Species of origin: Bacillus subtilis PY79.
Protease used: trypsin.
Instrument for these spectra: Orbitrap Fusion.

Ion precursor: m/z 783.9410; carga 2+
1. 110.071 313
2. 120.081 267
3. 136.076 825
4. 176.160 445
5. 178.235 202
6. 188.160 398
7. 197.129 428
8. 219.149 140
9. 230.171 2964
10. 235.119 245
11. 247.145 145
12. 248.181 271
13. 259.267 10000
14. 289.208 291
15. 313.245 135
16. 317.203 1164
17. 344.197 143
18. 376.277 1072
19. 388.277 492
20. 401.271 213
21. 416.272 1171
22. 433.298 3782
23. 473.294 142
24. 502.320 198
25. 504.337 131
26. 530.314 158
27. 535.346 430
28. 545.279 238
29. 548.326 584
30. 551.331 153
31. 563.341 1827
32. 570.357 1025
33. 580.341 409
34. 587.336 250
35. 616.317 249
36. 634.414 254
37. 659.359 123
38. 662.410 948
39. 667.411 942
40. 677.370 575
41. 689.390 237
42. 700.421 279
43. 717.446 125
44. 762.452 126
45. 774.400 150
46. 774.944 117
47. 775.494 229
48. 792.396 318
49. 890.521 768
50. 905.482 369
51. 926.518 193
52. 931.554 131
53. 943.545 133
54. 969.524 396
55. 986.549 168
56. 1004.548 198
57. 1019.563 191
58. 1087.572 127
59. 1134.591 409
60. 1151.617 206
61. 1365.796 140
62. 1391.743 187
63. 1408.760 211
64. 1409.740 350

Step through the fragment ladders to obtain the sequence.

For precursor m/z 783.9410 and charge 2+: neutral mass 1565.867 Da.

Take water plus a proton (19.018) as the start and read the y series from the C-terminus:
y1 376.277: +357.259 = K(+229.16)
y2 433.298: +57.021 = G
y3 548.326: +115.028 = a mass that would fit D
y4 677.370: +129.044 = E
y5 792.396: +115.026 = D
y6 905.482: +113.086 = L/I
y7 1004.548: +99.066 = V
y8 1151.617: +147.069 = F
Beyond the last y ion, up to the whole peptide (MH+): 415.26 = a mass that would fit W, or S + V, after taking off the terminal +229.16

Beginning at a proton (1.007), read the b ions from the N-terminus:
b1 317.203: +316.196 = S with the terminal +229.16
b2 416.272: +99.069 = V
b3 563.341: +147.069 = F
b4 662.410: +99.069 = V
b5 775.494: +113.084 = L/I
b6 890.521: +115.027 = D
b7 1019.563: +129.042 = E
b8 1134.591: +115.028 = a mass that would fit D
Going from the last b ion to the whole peptide (MH+ minus water): 414.27 = a mass that would fit G + K(+229.16)

These singly charged ions give only part of the sequence: [TMT6plex]-SVFVLDE[115.028]GK[TMT6plex]. I and L are not distinguished.

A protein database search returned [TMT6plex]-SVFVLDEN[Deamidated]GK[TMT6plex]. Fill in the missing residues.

115.028 = N[Deamidated] (calculated 115.027)
Whole peptide: calculated 1565.871 Da, measured 1565.867.

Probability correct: 99%
Matched peaks: imm(F) = 120.08 | cleaved tag = 230.17 | a1 = 289.21 | b1 = 317.20 | y1 = 376.28 | a2 = 388.28 | b2 = 416.27 | y2 = 433.30 | y3-H2O = 530.31 | a3 = 535.35 | y3 = 548.33 | b3 = 563.34 | a4 = 634.41 | y4-H2O = 659.36 | b4 = 662.41 | y4 = 677.37 | precursor-H2O(2+) = 774.94 | b5 = 775.49 | y5 = 792.40 | b6 = 890.52 | y6 = 905.48 | y7 = 1004.55 | b7 = 1019.56 | b8 = 1134.59 | y8 = 1151.62